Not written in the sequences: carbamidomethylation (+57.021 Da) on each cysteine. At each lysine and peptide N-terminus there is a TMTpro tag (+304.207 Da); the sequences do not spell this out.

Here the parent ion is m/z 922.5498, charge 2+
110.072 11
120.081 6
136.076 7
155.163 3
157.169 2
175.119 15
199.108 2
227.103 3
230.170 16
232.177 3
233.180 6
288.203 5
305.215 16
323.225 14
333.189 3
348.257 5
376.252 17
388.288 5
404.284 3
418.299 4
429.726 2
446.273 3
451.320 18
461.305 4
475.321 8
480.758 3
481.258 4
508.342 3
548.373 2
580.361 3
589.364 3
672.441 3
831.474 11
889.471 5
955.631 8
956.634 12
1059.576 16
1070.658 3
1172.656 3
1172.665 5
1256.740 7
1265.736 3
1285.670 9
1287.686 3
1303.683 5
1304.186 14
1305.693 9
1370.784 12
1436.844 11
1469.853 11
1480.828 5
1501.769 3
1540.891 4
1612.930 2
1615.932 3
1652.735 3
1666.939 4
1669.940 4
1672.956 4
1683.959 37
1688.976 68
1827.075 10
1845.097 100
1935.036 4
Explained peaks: y1 +R at 175.12; y3 +GT at 333.19; y4 +L at 446.27; y6 +II at 672.44; y9 +AVI at 955.63; y10 +D at 1070.66; b1 +A at 376.25; b2 +V at 475.32; b3 +N at 589.36; b6 +GQD at 889.47; b8 +AV at 1059.58; b9 +I at 1172.66; a1 at 348.26; cleaved tag at 305.22
Leading candidate: AVNGQDAVIIILGTR [99%]
Modifications: only the fixed ones; Calculated monoisotopic mass: 1843.0852 Da; Precursor error: -0.1 ppm; Matched intensity: 18%; Bonds covered: 10 of 14; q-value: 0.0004; Source protein: Flavin reductase (NADPH) (BLVRB, A0A9F5IYG6); Location: 177-191; Protein's organism: Python bivittatus; Measured neutral mass: 1843.085 Da; Order not fixed by the main ion series: G4-Q5, A7-V8, G13-T14

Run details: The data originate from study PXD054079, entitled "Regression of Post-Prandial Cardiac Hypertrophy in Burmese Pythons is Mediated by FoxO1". This one is from Python bivittatus. Protein cleavage by trypsin. The instrument used was Q Exactive HF-X. Processing: isotope clusters collapsed and converted to charge 1; other peaks left as measured.